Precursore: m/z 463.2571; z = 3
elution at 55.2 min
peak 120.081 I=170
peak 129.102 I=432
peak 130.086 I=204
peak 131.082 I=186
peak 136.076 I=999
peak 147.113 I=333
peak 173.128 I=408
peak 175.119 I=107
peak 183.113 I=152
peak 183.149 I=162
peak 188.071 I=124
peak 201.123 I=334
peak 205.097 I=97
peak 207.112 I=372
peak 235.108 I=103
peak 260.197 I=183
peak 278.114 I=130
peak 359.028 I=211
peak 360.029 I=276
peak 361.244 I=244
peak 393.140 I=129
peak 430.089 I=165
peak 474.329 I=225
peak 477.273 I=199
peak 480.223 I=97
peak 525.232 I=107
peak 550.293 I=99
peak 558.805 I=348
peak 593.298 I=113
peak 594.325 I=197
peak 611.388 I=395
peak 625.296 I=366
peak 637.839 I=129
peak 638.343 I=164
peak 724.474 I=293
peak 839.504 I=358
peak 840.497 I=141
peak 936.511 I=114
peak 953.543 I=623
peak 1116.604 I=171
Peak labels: 147.113 = y1, 260.197 = y2, 361.244 = y3, 474.329 = y4, 611.388 = y5, 724.474 = y6, 839.504 = y7, 953.543 = y8, 477.273 = y8^2, 1116.604 = y9, 558.805 = y9^2, 594.325 = y10^2, 637.839 = y11^2, 201.123 = b2, 129.102 = y1-18, 130.086 = y1-17, 936.511 = y8-17, 550.293 = y9-17^2, 183.113 = b2-18, 173.128 = a2, 207.112 = int(AY-28), 235.108 = int(AY), 278.114 = int(YN), 393.140 = int(YND), 480.223 = int(NDLH), 136.076 = Imm-Y, 638.343 = y11^2 iso1
Matches: {"LSAYNDLHLTLK": "very high, 99%"}
Mods: none
Formula: C63H102N16O19
Monoisotopic mass: 1386.7507 Da
Precursor mass error: -0.9 ppm
Share of listed intensity explained: 77%
Backbone bonds with an ion: 11 of 11
Measured neutral mass: 1386.749 Da

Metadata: Cleaved with trypsin. Fragmentation: HCD; instrument: Q Exactive.